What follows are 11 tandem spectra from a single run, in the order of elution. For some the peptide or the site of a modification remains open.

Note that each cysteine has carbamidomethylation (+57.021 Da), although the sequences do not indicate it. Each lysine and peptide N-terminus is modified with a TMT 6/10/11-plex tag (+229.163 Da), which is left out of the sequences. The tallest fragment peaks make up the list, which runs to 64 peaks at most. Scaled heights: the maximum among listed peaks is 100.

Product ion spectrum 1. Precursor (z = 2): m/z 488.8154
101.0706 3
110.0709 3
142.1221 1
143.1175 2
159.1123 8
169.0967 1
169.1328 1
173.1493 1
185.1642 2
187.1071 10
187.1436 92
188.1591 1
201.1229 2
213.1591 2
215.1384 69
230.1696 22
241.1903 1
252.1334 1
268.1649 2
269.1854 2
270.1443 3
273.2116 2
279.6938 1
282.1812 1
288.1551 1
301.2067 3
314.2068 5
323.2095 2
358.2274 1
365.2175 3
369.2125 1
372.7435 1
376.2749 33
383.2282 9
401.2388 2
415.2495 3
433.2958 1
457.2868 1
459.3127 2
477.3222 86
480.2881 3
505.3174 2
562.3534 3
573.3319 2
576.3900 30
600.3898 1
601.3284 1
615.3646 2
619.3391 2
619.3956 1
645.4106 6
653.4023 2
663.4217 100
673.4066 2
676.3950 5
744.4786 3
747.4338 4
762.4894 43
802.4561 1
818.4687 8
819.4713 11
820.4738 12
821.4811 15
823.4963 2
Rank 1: unassigned

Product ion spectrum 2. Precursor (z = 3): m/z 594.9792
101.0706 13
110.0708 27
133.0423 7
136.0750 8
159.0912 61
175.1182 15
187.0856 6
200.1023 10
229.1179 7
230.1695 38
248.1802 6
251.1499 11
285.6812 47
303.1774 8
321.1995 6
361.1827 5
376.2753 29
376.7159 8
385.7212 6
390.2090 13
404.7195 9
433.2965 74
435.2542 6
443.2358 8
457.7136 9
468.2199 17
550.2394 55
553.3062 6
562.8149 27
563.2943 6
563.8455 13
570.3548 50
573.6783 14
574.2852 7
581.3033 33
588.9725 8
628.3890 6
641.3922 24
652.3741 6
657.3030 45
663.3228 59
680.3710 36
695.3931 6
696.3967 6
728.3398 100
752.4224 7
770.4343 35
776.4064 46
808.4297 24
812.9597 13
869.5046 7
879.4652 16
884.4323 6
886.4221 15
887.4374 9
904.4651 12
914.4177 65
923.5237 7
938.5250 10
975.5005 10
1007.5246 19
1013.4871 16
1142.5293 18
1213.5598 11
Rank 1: unidentified

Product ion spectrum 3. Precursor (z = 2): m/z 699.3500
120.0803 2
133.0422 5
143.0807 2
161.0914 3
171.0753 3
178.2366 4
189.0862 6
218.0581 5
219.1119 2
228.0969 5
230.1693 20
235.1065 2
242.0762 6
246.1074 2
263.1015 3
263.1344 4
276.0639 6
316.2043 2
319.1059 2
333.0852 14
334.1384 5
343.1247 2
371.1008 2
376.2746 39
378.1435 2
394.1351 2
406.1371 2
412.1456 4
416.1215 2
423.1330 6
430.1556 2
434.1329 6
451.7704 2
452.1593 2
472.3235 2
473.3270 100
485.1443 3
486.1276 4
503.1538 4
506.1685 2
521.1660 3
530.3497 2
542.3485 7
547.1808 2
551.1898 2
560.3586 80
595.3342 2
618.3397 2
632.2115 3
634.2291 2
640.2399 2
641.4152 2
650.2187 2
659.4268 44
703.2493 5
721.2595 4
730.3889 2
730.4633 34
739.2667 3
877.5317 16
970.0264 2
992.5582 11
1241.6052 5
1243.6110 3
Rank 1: unknown

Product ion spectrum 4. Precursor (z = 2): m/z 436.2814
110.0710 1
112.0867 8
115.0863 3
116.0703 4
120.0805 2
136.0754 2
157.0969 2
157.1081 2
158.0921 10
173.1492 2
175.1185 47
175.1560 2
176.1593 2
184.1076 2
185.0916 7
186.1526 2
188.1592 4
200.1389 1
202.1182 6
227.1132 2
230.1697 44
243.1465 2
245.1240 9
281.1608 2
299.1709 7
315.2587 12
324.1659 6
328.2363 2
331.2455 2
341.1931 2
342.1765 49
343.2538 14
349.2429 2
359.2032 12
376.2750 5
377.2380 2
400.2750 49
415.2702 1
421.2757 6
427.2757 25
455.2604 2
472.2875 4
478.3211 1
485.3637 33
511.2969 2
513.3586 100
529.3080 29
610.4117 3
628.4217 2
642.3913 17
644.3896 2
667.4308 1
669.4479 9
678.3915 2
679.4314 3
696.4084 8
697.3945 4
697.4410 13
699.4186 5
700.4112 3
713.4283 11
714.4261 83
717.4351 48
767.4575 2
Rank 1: no confident match

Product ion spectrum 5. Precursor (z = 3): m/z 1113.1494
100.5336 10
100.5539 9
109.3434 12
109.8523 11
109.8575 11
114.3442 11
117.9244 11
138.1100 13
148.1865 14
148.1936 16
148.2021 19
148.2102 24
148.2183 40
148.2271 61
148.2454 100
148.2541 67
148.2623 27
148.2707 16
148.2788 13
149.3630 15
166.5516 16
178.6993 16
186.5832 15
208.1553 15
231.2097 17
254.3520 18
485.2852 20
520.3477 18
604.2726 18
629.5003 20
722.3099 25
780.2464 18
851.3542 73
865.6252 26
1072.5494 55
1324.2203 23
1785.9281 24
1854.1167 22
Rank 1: CTACEPGYTGQYCEQCAPGYVGNPNVR
Match confidence: tentative, 60%
Peak annotations:
100.5336 10 unassigned
100.5539 9 unassigned
109.3434 12 unassigned
109.8523 11 unassigned
109.8575 11 unassigned
114.3442 11 unassigned
117.9244 11 unassigned
138.1100 13 unassigned
148.1865 14 unassigned
148.1936 16 unassigned
148.2021 19 unassigned
148.2102 24 unassigned
148.2183 40 unassigned
148.2271 61 unassigned
148.2454 100 unassigned
148.2541 67 unassigned
148.2623 27 unassigned
148.2707 16 unassigned
148.2788 13 unassigned
149.3630 15 unassigned
166.5516 16 unassigned
178.6993 16 unassigned
186.5832 15 unassigned
208.1553 15 unassigned
231.2097 17 unassigned
254.3520 18 unassigned
485.2852 20 y4
520.3477 18 unassigned
604.2726 18 unassigned
629.5003 20 unassigned
722.3099 25 b4
780.2464 18 unassigned
851.3542 73 b5
865.6252 26 unassigned
1072.5494 55 y10
1324.2203 23 unassigned
1785.9281 24 unassigned
1854.1167 22 unassigned

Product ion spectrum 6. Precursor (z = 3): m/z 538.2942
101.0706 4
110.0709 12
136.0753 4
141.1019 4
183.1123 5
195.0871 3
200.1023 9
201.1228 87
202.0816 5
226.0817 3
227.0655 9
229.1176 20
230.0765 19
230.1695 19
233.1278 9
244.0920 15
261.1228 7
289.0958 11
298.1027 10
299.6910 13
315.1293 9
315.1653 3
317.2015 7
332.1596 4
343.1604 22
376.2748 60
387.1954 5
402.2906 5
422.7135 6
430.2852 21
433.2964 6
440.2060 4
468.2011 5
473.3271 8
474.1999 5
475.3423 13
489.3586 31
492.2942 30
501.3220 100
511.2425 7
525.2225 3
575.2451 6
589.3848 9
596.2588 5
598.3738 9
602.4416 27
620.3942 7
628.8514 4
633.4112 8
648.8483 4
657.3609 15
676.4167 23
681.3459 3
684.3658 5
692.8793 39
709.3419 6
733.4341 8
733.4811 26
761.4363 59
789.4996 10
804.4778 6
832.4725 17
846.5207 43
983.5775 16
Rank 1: no peptide assigned

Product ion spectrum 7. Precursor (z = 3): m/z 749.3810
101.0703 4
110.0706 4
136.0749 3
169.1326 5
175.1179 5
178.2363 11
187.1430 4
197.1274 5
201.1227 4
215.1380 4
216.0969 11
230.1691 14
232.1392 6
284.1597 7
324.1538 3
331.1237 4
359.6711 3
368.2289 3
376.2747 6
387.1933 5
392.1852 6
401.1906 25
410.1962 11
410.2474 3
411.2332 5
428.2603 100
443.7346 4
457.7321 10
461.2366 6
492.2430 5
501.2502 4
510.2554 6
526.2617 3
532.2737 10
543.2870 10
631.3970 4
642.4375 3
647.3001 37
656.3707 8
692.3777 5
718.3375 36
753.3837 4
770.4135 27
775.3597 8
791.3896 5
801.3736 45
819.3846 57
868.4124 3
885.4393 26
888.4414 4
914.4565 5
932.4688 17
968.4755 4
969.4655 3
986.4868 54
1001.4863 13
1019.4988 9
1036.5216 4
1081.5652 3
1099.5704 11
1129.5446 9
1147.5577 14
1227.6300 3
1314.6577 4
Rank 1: unknown

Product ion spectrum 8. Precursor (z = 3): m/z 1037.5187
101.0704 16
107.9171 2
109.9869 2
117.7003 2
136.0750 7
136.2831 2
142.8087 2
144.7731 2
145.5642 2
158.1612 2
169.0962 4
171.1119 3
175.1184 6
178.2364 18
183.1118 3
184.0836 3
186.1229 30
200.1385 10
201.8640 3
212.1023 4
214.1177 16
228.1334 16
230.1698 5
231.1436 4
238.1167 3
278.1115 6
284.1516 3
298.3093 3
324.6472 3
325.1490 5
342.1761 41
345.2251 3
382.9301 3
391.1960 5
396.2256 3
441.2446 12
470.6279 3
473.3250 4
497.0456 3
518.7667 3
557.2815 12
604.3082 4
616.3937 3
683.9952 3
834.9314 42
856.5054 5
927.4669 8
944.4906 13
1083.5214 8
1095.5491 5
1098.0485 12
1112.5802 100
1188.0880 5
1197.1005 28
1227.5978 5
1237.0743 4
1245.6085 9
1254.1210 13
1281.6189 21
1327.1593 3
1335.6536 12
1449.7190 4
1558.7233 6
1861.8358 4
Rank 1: unassigned

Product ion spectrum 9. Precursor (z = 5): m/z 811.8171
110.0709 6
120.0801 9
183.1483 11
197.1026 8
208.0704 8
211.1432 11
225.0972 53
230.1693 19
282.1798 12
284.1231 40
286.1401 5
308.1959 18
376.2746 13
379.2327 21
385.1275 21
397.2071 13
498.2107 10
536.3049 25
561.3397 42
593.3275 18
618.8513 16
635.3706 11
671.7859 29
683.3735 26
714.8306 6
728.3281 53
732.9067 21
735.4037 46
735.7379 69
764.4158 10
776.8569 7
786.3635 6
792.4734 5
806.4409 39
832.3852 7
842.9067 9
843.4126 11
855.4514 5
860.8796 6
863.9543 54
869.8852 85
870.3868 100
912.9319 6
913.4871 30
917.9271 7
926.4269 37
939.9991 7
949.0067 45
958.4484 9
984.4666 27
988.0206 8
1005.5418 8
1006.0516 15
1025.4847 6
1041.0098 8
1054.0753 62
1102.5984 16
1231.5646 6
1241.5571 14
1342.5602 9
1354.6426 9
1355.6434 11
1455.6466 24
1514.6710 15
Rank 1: not identified

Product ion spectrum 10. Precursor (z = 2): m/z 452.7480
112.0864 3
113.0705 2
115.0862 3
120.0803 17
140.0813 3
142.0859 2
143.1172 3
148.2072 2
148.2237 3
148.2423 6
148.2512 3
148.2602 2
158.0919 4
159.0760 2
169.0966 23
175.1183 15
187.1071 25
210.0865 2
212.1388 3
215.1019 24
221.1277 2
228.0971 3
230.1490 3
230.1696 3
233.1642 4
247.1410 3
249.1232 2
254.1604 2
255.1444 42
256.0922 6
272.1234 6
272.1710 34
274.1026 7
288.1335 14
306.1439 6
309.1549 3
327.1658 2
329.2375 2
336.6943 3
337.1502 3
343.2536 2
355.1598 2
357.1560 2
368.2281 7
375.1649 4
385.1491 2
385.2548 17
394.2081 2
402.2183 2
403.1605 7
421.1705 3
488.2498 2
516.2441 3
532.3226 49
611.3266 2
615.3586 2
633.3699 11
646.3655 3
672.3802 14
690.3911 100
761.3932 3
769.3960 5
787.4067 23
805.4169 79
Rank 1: unassigned

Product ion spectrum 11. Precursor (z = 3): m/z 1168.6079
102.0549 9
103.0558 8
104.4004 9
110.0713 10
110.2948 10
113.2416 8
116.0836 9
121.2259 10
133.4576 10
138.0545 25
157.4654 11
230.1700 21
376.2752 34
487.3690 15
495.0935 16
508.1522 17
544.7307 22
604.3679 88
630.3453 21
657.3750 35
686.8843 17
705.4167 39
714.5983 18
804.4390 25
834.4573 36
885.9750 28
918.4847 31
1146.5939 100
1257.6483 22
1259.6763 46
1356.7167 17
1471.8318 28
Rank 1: no reliable match

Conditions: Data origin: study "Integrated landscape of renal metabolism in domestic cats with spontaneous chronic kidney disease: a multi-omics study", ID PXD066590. Biological source: Felis catus. Experimental condition: material: kidney cortex. Protein cleavage by trypsin. Acquisition instrument: Orbitrap Fusion Lumos.